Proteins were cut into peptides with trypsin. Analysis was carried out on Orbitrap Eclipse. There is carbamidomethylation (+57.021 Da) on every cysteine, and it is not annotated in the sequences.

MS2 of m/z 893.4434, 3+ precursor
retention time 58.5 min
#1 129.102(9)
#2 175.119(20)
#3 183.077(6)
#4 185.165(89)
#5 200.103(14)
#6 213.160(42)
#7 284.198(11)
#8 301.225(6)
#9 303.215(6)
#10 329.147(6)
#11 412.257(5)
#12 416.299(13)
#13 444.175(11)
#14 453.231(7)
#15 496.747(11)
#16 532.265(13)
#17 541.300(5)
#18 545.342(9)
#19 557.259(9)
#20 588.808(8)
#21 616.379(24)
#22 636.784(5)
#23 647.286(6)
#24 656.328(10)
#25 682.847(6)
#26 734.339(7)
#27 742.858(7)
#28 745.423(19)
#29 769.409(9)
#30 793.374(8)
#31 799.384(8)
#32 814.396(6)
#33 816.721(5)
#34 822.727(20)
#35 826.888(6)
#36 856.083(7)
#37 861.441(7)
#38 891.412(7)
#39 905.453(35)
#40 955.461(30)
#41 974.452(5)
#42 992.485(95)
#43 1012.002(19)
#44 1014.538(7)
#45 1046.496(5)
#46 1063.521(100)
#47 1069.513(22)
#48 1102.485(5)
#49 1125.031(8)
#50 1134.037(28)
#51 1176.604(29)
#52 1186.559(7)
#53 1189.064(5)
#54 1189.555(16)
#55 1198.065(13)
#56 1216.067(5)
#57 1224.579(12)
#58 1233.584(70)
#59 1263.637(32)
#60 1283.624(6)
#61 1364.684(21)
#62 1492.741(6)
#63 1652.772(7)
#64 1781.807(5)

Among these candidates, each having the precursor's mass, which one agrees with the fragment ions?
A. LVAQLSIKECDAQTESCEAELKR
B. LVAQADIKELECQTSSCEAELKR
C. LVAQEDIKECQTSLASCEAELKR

Option C. Count of matched b and y ions: 16 for A, 16 for B and 34 for C.

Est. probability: 0.99
What each peak is: 1063.521 is y(9) | 992.485 is y(8) | 185.165 is a(2) | 1233.584 is y(21)²⁺ | 213.160 is b(2) | 905.453 is y(7) | 1263.637 is y(11) | 955.461 is y(16)²⁺ | 1176.604 is y(10) | 1134.037 is y(19)²⁺ | 616.379 is y(5) | 1069.513 is y(18)²⁺ | 1364.684 is y(12) | 175.119 is y(1) | 822.727 is y(21)³⁺ | 1012.002 is y(17)²⁺ | 745.423 is y(6) | 1189.555 is y(20)-NH3²⁺ | 200.103 is internal AQ | 532.265 is y(9)²⁺ | 416.299 is y(3) | 1198.065 is y(20)²⁺ | 1224.579 is y(21)-H2O²⁺ | 496.747 is y(8)²⁺ | 284.198 is b(3) | 444.175 is internal AQED | 656.328 is b(6) | 545.342 is y(4) | 769.409 is b(7) | 1125.031 is y(19)-H2O²⁺ | 588.808 is y(10)²⁺ | 453.231 is y(7)²⁺ | 742.858 is b(13)-H2O²⁺ | 891.412 is y(15)²⁺ | 1652.772 is y(14) | 1492.741 is y(13) | 303.215 is y(2) | 682.847 is y(12)²⁺ | 329.147 is internal AQE | 826.888 is y(14)²⁺ | 1189.064 is y(20)-H2O²⁺ | 412.257 is b(4) | 1781.807 is y(15) | 541.300 is b(5) | 1046.496 is y(9)-NH3